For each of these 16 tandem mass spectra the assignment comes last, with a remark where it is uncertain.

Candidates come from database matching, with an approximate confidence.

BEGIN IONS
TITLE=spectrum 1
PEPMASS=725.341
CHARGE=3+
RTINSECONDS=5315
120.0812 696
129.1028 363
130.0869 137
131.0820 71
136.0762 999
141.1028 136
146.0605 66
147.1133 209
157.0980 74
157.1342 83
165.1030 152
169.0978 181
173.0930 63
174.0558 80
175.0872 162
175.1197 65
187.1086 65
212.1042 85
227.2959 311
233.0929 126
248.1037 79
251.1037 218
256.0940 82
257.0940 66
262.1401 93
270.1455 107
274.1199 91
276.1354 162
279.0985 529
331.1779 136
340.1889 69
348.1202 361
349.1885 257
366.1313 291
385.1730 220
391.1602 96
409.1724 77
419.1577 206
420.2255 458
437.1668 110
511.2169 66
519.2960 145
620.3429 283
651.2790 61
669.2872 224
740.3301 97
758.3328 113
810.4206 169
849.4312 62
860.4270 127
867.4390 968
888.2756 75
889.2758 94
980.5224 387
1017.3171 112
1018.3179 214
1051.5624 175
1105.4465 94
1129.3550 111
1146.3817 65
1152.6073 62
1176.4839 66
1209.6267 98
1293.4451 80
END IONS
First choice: unknown

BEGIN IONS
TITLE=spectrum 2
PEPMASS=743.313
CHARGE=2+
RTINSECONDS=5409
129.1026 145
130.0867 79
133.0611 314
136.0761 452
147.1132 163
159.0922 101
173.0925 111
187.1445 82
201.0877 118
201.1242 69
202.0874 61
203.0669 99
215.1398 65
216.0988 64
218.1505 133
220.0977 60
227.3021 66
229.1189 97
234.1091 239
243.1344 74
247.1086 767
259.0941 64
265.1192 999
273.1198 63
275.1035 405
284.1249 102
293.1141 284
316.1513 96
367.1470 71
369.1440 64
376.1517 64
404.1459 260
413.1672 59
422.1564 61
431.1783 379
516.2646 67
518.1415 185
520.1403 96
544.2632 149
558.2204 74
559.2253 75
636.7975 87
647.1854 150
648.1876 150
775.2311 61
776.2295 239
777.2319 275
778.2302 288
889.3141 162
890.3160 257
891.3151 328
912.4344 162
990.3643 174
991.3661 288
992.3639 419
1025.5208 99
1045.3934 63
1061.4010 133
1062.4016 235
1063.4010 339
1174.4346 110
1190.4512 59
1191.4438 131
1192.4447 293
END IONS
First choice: not identified

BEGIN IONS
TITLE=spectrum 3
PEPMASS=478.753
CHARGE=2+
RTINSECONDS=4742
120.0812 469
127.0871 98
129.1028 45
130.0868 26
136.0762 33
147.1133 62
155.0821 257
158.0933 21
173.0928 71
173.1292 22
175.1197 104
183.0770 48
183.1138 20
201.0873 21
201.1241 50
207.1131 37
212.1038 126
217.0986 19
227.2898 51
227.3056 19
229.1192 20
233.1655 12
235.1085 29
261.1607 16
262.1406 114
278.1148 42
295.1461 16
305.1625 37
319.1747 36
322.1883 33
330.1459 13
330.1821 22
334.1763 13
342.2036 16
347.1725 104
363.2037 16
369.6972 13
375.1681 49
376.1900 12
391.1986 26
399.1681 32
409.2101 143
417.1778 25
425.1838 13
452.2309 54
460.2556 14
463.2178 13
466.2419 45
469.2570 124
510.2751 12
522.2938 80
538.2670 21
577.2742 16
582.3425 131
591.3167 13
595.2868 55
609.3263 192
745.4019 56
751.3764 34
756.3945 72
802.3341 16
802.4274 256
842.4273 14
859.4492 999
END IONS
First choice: no peptide assigned

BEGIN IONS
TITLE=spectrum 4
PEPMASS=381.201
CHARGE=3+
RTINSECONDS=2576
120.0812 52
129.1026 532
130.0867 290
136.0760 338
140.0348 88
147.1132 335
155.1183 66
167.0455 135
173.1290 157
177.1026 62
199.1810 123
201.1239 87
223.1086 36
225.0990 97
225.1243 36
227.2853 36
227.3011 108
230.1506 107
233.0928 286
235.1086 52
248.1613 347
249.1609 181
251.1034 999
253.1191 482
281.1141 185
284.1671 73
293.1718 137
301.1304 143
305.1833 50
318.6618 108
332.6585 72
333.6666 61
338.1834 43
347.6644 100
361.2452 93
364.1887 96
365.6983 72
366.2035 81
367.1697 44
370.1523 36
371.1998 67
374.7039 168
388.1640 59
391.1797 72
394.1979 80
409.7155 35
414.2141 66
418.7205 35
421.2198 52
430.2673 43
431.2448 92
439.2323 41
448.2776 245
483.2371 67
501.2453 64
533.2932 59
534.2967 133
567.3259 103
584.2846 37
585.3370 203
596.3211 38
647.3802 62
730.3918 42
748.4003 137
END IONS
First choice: unassigned

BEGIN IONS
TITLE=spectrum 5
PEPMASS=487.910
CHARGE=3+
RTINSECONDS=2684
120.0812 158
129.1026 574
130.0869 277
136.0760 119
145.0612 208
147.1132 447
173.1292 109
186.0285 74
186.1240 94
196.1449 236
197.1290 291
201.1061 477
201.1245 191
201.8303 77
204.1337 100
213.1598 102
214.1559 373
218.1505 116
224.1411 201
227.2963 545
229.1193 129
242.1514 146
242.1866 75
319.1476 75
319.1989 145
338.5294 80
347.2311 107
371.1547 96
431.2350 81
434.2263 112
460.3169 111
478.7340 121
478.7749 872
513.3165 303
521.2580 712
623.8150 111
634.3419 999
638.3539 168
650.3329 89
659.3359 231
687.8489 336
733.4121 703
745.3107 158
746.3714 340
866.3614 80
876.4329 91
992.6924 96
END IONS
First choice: SGADREEAADLSLK (confident)
Theoretical neutral mass: 1460.7107 Da | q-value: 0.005
Fragment assignments:
129.1026	y1-H2O
130.0869	y1-NH3
145.0612	b2
147.1132	y1
242.1866	y2-H2O
347.2311	y3
460.3169	y4
623.8150	y11 2+
650.3329	y12-H2O 2+
659.3359	y12 2+
687.8489	y13 2+
745.3107	b7

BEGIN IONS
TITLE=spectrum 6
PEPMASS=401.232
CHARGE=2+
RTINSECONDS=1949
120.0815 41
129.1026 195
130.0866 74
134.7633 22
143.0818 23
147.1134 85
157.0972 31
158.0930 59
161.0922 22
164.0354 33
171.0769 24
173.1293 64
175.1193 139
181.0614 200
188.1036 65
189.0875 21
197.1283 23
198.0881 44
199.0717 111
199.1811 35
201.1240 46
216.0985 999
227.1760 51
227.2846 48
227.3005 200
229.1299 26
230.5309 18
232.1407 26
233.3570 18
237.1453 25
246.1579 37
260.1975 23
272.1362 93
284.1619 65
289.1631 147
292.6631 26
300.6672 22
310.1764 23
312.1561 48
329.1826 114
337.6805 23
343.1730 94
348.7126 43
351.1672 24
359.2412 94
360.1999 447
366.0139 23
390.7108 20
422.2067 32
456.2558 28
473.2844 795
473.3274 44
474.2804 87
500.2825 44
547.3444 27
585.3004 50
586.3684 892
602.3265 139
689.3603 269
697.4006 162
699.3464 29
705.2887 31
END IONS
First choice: SQILAGGR (probable)
Theoretical neutral mass: 800.4505 Da | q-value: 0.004
Fragment assignments:
158.0930	y1-NH3
175.1193	y1
188.1036	a2
198.0881	b2-H2O
199.0717	b2-NH3
199.1811	int IL-CO
216.0985	b2
227.1760	int IL
232.1407	y2
237.1453	y5 2+
272.1362	y3-NH3
289.1631	y3
312.1561	b3-NH3
329.1826	b3
343.1730	y4-NH3
360.1999	y4
456.2558	y5-NH3
473.2844	y5
586.3684	y6
697.4006	y7-NH3

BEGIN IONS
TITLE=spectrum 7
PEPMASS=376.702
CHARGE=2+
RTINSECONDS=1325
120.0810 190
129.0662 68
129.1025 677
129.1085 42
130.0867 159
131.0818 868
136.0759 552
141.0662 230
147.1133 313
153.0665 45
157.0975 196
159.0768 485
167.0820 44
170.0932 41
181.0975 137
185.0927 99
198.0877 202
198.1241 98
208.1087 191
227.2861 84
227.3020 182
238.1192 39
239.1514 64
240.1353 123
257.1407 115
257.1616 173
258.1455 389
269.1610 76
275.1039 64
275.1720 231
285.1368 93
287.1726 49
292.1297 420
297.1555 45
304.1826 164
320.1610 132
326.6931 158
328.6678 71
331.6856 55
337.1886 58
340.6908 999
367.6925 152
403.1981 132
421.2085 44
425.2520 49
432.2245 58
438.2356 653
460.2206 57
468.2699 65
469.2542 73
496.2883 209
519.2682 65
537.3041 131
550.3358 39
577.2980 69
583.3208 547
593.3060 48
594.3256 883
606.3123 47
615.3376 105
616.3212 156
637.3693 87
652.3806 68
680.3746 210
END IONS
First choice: GTGVYQK (probable)
Theoretical neutral mass: 751.3865 Da | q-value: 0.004
Fragment assignments:
129.1025	y1-H2O
130.0867	y1-NH3
131.0818	a2
136.0759	imm Y
141.0662	b2-H2O
147.1133	y1
157.0975	int GV
159.0768	b2
198.0877	b3-H2O
257.1616	y2-H2O
258.1455	y2-NH3
275.1720	y2
292.1297	int YQ
297.1555	b4-H2O
320.1610	int GVY
367.6925	prec-H2O 2+
421.2085	y3-NH3
438.2356	y3
460.2206	b5-H2O
537.3041	y4
577.2980	y5-NH3
594.3256	y5

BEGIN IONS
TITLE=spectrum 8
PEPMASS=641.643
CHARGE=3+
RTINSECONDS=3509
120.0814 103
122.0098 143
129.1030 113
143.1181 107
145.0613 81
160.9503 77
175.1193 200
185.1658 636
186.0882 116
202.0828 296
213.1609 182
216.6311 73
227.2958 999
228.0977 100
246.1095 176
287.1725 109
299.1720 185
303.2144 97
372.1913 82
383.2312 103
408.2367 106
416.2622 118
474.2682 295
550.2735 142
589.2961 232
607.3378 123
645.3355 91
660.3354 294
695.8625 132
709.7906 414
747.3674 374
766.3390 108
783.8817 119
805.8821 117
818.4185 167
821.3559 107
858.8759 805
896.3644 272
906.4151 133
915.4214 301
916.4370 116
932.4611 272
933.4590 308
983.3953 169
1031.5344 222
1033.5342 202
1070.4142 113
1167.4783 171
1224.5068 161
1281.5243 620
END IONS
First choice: unassigned

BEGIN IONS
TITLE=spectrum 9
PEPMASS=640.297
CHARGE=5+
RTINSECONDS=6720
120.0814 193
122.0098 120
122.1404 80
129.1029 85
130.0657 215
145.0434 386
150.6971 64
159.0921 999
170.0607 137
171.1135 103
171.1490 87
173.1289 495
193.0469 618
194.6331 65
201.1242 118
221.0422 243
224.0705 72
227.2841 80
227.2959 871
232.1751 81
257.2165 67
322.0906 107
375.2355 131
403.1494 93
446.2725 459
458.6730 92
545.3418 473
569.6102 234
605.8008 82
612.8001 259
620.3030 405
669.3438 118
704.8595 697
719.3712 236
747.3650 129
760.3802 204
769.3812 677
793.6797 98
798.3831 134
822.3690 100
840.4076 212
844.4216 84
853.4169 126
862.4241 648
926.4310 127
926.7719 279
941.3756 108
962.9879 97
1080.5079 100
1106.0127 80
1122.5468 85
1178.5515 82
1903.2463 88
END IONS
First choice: no peptide assigned

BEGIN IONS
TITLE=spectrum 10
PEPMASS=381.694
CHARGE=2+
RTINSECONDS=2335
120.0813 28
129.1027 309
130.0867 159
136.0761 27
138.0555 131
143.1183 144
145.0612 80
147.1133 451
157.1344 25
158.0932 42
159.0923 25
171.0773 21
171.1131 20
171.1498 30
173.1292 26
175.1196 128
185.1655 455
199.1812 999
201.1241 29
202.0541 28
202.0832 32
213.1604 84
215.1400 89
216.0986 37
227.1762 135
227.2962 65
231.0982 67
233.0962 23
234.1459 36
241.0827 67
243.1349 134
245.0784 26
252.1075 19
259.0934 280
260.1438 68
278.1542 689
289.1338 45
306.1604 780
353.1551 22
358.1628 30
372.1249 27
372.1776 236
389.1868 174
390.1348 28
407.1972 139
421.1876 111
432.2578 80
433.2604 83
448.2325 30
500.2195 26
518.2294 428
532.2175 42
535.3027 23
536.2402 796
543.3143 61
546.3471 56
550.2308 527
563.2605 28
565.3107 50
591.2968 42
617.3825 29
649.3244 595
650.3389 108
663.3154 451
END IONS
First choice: not identified

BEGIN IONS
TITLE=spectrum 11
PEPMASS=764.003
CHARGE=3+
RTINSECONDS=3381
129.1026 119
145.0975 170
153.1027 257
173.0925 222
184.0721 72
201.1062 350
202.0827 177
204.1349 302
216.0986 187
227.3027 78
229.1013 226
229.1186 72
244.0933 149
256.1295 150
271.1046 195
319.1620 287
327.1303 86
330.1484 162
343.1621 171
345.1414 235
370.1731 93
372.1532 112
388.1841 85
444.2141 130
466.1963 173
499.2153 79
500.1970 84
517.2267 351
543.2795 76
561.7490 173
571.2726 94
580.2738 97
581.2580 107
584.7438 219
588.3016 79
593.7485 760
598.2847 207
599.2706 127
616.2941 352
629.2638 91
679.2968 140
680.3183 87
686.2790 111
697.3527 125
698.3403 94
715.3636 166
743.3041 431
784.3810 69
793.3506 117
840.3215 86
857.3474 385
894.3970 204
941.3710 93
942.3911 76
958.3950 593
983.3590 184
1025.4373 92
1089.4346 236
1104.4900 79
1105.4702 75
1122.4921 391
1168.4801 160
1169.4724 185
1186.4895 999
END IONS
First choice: unidentified

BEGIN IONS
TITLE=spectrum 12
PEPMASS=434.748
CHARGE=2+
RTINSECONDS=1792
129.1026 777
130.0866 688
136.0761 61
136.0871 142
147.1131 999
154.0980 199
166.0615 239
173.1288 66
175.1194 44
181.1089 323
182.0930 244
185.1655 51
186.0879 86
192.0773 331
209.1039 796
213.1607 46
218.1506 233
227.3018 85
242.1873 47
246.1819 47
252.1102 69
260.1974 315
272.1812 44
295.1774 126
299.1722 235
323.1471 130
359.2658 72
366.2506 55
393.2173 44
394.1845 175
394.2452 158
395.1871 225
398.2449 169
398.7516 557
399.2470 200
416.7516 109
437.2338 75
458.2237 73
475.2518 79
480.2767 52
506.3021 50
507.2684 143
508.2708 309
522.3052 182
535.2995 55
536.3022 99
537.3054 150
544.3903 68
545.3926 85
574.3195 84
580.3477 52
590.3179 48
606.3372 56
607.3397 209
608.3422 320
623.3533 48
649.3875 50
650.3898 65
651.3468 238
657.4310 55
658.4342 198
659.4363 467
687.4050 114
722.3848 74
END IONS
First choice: unidentified

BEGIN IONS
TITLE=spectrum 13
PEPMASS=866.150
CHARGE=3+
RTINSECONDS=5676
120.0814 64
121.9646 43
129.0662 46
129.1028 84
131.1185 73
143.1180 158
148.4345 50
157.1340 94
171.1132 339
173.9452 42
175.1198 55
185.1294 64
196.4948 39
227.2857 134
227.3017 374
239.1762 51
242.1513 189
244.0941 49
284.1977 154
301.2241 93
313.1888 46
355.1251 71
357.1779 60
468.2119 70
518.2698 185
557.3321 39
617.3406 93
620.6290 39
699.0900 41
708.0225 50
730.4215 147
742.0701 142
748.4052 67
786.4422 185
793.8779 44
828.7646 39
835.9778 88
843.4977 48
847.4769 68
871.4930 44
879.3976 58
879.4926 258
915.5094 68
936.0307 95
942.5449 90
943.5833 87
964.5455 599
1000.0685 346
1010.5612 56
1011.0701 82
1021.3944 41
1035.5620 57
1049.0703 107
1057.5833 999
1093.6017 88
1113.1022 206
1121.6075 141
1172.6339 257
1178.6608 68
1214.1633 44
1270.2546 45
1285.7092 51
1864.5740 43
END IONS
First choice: unknown

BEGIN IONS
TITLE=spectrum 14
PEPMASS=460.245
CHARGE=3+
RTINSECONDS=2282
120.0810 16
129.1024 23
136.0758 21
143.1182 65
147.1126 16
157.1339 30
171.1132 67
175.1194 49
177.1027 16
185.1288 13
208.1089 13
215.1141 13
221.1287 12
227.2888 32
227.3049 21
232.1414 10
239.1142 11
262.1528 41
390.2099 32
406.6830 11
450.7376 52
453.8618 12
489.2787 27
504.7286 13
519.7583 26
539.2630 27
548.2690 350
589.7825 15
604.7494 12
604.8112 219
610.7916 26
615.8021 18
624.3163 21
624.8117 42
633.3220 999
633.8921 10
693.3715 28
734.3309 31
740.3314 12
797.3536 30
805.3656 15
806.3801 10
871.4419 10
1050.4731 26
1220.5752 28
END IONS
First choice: unidentified

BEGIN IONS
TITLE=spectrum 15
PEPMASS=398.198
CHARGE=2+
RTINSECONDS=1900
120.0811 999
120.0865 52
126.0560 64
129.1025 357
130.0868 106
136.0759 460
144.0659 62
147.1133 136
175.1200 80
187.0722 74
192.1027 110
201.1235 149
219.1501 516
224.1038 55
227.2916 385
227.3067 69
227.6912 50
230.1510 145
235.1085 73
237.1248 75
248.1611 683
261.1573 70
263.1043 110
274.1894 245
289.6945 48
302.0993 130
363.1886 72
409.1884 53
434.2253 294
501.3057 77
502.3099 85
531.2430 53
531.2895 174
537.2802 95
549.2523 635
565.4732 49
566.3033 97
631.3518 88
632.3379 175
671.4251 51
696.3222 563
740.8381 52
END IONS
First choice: VFDADTK (confident)
Theoretical neutral mass: 794.3810 Da | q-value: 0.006
Fragment assignments:
120.0811	imm F
129.1025	y1-H2O
130.0868	y1-NH3
147.1133	y1
187.0722	int DA
219.1501	a2
230.1510	y2-H2O
235.1085	int FD-CO
248.1611	y2
263.1043	int FD
302.0993	int DAD
363.1886	y3
434.2253	y4
531.2430	y5-H2O
549.2523	y5
696.3222	y6

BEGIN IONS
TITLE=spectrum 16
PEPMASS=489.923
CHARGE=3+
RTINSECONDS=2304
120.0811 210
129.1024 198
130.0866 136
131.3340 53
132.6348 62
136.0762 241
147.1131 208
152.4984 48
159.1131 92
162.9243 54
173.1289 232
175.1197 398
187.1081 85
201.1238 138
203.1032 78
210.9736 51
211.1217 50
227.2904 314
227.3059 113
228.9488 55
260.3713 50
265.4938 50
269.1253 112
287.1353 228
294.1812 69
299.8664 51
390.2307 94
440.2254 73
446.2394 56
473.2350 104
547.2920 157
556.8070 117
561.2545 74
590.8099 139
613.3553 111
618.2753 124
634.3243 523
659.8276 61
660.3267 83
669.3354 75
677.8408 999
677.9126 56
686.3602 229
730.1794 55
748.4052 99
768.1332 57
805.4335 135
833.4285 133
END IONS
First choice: ISSSLTSNRPYSR (probable)
Theoretical neutral mass: 1466.7478 Da | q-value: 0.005
Fragment assignments:
136.0762	imm Y
173.1289	a2
175.1197	y1
201.1238	b2
440.2254	y7 2+
547.2920	y9 2+
590.8099	y10 2+
634.3243	y11 2+
677.8408	y12 2+

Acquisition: The sample derives from Arabidopsis thaliana. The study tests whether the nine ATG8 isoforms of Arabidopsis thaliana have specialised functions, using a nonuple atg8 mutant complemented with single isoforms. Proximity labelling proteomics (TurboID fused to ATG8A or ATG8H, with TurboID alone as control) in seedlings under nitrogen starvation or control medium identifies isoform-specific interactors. Experimental condition: strain: Col-0; material: seedlings, 7-day-old; extract: streptavidin pull-down of biotinylated proteins, on-bead trypsin digest. The proteins were cleaved with trypsin. How were the spectra acquired? On Orbitrap Exploris 480, using HCD.